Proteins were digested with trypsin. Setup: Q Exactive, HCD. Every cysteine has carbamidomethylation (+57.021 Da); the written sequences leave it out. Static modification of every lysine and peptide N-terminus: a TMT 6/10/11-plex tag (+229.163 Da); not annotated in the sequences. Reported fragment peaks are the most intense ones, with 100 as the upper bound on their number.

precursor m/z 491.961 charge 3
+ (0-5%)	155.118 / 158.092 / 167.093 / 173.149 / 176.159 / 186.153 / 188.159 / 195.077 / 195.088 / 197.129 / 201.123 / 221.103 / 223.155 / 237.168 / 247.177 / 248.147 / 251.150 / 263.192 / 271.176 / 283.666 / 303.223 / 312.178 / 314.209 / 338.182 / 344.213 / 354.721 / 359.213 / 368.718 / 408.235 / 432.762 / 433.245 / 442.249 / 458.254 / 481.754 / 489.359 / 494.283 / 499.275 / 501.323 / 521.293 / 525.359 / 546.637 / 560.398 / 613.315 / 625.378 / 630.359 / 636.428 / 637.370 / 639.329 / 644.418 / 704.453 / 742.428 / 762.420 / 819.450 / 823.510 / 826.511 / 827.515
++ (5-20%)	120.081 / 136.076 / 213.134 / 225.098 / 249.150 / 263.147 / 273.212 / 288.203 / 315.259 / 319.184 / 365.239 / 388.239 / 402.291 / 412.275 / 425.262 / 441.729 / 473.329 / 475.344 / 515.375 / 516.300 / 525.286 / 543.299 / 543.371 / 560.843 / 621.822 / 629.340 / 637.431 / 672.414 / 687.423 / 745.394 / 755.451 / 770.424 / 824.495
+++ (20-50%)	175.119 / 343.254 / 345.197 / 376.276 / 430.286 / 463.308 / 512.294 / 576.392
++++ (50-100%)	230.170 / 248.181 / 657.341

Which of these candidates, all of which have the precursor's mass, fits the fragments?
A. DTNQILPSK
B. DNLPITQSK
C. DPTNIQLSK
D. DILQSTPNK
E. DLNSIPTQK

Option C. b and y ions with a match: 3 for A, 3 for B, 9 for C, 2 for D and 2 for E.

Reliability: 99%
Identified fragments: 223.16 y2-H2O 2+; 230.17 whole tag; 344.21 y4-NH3 2+; 345.20 b1; 376.28 y1; 442.25 b2; 463.31 y2; 525.29 b3-H2O; 543.30 b3; 576.39 y3; 639.33 b4-H2O; 657.34 b4; 687.42 y4-NH3; 704.45 y4; 742.43 a5; 770.42 b5